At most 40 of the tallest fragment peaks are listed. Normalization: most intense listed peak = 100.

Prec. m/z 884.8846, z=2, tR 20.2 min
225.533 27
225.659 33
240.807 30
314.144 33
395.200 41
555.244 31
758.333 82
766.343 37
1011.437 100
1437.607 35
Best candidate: AADPPAENSSAPEAEQGGA
Confidence: 60%
Not ruled out: something else (40%)
Measured neutral mass: 1767.755 Da
Assigned peaks:
225.533 27 none
225.659 33 none
240.807 30 none
314.144 33 y4-H2O
395.200 41 none
555.244 31 int PEAEQ
758.333 82 y8
766.343 37 b8
1011.437 100 b11
1437.607 35 b15

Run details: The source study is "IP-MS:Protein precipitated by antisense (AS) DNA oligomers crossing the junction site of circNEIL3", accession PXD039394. The origin of the sample is Homo sapiens. Recorded for this sample: strain: MDA-MB-231; material: cell lysate; treatment: pull-down with biotin-labelled antisense circNEIL3 junction probe; extract: streptavidin pull-down, gel band ~45 kDa. Peptides were produced with trypsin as the protease. Instrument = Q Exactive; fragmentation = HCD.